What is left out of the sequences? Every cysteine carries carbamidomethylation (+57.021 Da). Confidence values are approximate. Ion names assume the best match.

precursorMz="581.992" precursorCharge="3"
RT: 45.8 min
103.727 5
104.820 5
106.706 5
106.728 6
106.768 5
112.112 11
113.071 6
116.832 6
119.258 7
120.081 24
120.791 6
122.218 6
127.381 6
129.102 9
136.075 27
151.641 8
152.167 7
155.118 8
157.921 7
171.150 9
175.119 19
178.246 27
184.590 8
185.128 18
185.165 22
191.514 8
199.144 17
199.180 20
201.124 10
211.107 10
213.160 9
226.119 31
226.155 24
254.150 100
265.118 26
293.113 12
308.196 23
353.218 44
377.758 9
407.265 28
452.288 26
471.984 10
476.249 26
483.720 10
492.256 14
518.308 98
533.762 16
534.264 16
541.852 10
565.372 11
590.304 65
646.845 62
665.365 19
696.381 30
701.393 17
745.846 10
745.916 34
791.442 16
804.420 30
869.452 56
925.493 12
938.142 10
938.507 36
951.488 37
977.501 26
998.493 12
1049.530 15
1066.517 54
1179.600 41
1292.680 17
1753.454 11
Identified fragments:
y1: 175.119
y6: 804.420
y7: 951.488
y7^2: 476.249
y8: 1066.517
y8^2: 533.762
y9: 1179.600
y9^2: 590.304
y10: 1292.680
y10^2: 646.845
y11^2: 696.381
y12^2: 745.916
b2: 254.150
b3: 353.218
b4: 452.288
b5: 565.372
a1: 112.112
a2: 226.155
VV-CO internal: 171.150
VI-CO internal: 185.165
VV internal: 199.144
VI internal: 213.160
immonium F: 120.081
y8^2 13C: 534.264
What it could be:
1) [Delta:H(2)C(2)]-INVVILDFDEEKKR [85%]
Mods: an acetaldehyde adduct on the N-terminus | Calculated mass: 1742.9567 Da | Bond coverage: 8 of 13 | Neutral mass: 1742.954 Da

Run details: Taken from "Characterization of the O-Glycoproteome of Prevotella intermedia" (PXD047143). In terms of species, the sample is from Prevotella intermedia ATCC 25611 = DSM 20706. The sample: strain: ATCC 25611. Protein cleavage by trypsin. Mass spectrometer used: Orbitrap Fusion Lumos.